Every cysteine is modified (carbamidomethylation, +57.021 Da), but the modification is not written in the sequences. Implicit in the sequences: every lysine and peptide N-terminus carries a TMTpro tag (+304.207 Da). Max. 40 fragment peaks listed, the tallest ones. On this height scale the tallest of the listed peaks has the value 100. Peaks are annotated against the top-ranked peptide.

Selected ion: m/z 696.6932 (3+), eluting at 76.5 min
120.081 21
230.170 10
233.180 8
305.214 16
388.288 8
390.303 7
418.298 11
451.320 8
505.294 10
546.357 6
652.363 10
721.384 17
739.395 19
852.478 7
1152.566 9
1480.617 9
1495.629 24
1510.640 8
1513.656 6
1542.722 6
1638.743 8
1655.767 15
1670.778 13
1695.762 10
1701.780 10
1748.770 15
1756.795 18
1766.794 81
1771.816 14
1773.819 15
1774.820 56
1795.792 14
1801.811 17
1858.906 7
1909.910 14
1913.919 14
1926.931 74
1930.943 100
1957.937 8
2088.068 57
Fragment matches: no assignments
Likeliest peptide: no confident match
Precursor neutral mass: 2087.058 Da

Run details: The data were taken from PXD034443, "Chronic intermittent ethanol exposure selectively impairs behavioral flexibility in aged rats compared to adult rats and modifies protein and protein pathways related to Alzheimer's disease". The sample under study is from Rattus norvegicus. Conditions of this sample: material: hippocampus; time: aged (70 weeks old at start); tmt mix: ethanol gavage and water gavage rats; fraction: 6. Digestion was done with trypsin. Instrument | Q Exactive HF.